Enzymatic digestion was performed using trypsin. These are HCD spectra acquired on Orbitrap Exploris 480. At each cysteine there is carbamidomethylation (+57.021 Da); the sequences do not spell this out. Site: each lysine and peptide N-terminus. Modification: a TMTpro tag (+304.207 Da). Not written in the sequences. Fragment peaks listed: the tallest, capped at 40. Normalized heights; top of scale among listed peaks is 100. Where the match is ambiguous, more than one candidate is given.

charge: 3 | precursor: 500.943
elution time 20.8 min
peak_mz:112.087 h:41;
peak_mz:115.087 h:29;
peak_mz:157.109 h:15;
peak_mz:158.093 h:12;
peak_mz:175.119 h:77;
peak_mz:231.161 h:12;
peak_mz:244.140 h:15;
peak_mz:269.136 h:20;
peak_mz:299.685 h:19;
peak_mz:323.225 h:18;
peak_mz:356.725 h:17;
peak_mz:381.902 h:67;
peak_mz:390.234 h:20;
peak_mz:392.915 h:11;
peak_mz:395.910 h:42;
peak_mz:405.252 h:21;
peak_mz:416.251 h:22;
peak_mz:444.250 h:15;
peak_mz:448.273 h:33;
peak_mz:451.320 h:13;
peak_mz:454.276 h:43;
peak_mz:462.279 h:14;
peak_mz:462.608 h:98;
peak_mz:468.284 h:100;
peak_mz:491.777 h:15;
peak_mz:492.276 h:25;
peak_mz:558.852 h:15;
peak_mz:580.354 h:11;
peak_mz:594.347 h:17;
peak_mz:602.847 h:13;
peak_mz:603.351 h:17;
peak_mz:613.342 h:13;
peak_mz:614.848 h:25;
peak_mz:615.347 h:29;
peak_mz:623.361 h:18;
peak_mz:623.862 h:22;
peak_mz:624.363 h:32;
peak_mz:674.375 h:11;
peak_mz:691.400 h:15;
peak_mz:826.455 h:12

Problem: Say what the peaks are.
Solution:
112.087	immonium R-NH3
157.109	y1-H2O
158.093	y1-NH3
175.119	y1
231.161	b1++
244.140	y2-H3PO4
299.685	b3-NH3++
356.725	b4++
405.252	b5++
468.284	precursor-H3PO4+++
580.354	b8++
594.347	y5-H3PO4
691.400	y6-H3PO4

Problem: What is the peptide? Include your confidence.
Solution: RGPPPPPRS[Phospho]R
Est. probability: 99%

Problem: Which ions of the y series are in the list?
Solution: y1.

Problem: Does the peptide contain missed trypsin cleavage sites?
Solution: Total missed: 2 (after R1 and R8).

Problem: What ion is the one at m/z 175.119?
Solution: Ion y1 is the peak at m/z 175.119: the last residue (R), charge 1+.